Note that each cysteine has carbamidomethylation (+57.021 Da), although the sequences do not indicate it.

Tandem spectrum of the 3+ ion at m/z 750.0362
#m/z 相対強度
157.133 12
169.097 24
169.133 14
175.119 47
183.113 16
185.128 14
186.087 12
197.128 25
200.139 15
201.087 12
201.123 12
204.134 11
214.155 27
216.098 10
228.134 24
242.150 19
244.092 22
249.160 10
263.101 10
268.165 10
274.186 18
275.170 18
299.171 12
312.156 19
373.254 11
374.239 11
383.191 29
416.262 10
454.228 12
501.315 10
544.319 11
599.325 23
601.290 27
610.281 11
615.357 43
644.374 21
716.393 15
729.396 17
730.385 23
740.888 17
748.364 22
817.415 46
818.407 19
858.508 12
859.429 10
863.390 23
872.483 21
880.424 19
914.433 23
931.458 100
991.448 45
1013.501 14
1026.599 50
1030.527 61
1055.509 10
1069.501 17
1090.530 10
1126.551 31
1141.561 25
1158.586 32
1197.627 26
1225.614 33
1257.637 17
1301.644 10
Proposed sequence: APVDAFFDQVQVNSDNQVVR (confidence 99%)
PTMs: none | Molecular formula: C98H150N28O33 | Calculated monoisotopic mass: 2247.0920 Da | Explained intensity: 59% | Backbone bonds with an ion: 18 of 19 | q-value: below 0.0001 | Source protein: Glycine--tRNA ligase beta subunit (glyS, Q5LTQ5) | Protein positions: 691-710 | Protein's organism: Ruegeria pomeroyi | Stretches of unproven order: A1-P2
Assigned peaks: 169.10 is b2; 169.13 is int PV-28; 175.12 is y1; 197.13 is int PV; 200.14 is int QV-28; 216.10 is int DQ-28; 228.13 is int QV; 244.09 is int DQ; 263.10 is int FD; 268.17 is b3; 274.19 is y2; 312.16 is int PVD; 373.25 is y3; 383.19 is b4; 454.23 is b5; 501.32 is y4; 601.29 is b6; 615.36 is y5; 730.39 is y6; 748.36 is b7; 817.42 is y7; 863.39 is b8; 914.43 is y8-17; 931.46 is y8; 991.45 is b9; 1013.50 is y9-17; 1030.53 is y9; 1090.53 is b10; 1141.56 is y10-17; 1158.59 is y10; 1257.64 is y11

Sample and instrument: The study's record names Alteromonas macleodii and Ruegeria pomeroyi DSS-3. The sample: strain: DSS-3; material: cells; medium: acetate. Protease: trypsin. Analysis was carried out on Orbitrap Fusion.